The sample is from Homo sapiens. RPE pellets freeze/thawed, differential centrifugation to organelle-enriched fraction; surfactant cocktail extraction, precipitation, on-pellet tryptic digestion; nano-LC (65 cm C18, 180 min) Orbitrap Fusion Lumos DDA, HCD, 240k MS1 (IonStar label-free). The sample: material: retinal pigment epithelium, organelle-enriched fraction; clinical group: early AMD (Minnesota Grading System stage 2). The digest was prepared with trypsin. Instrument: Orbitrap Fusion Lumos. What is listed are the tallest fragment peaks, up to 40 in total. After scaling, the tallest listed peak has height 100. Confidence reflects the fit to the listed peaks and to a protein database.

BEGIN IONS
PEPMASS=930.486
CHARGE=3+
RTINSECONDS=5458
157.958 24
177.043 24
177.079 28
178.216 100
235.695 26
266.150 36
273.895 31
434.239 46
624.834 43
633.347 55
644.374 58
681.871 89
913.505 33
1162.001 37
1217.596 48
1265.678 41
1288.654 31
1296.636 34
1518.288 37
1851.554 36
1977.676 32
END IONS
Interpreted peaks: 266.150 = int PPA, 434.239 = int PPAPA, 624.834 = y12-NH3 2+, 633.347 = y12 2+, 681.871 = y13 2+, 913.505 = y8, 1217.596 = b12, 1265.678 = y12, 1296.636 = b13-H2O
Proposed sequence: EPPPAYEPPAPAPLPPPSAPSLQ(+0.98)PSRK
Estimated confidence: unlikely
Not ruled out: EPPPAYEPPAPAPLPPPSAPSLQPSR(+0.98)K (unlikely)
These differ only in where the modification sits.
Observed mass: 2788.436 Da